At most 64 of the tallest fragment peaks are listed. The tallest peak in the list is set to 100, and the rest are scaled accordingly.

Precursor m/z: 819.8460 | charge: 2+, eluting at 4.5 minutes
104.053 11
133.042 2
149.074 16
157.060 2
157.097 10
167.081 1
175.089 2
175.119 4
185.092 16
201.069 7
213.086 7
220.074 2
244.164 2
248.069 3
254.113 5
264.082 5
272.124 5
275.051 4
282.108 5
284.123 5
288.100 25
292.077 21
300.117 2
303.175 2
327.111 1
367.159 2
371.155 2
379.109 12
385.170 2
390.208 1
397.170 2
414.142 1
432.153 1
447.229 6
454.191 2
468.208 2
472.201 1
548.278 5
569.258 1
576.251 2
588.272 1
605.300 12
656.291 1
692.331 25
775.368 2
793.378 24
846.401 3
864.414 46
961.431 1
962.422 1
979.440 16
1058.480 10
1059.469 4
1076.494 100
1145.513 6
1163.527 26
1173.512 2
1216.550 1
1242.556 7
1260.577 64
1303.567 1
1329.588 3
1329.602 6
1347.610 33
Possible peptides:
  MC[Carbamidomethyl]SPSPDATSGTGSQR, confident
Chemical formula: C62H103N21O27S2; Backbone bonds with an ion: 14 of 15; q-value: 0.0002
Explained peaks: 175.119: y1, 303.175: y2, 390.208: y3, 447.229: y4, 548.278: y5, 605.300: y6, 692.331: y7, 793.378: y8, 864.414: y9, 979.440: y10, 1076.494: y11, 1163.527: y12, 1260.577: y13, 1347.610: y14, 292.077: b2, 379.109: b3, 588.272: y6-NH3, 775.368: y8-H2O, 846.401: y9-H2O, 961.431: y10-H2O, 962.422: y10-NH3, 1058.480: y11-H2O, 1059.469: y11-NH3, 1145.513: y12-H2O, 1242.556: y13-H2O, 1329.602: y14-H2O, 264.082: a2, 157.097: internal SP-CO, 167.081: internal SP-H2O, 185.092: internal SP, 213.086: internal PD, 220.074: internal C[Carbamidomethyl]S-CO, 248.069: internal C[Carbamidomethyl]S, 254.113: internal SPS-H2O, 272.124: internal SPS, 282.108: internal SPD-H2O, 284.123: internal PDA, 300.117: internal SPD, 371.155: internal SPDA, 385.170: internal PDAT, 397.170: internal PSPD, 432.153: internal C[Carbamidomethyl]SPS, 468.208: internal PSPDA, 472.201: internal PDATS, 569.258: internal PSPDAT, 104.053: imm(M), 133.042: imm(C(cam))

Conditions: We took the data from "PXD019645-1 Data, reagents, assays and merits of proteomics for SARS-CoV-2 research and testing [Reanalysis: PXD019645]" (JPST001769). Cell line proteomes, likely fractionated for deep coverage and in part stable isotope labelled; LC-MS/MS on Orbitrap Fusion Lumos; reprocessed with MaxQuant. Protease for the digest: trypsin. Acquisition instrument: Orbitrap Fusion Lumos.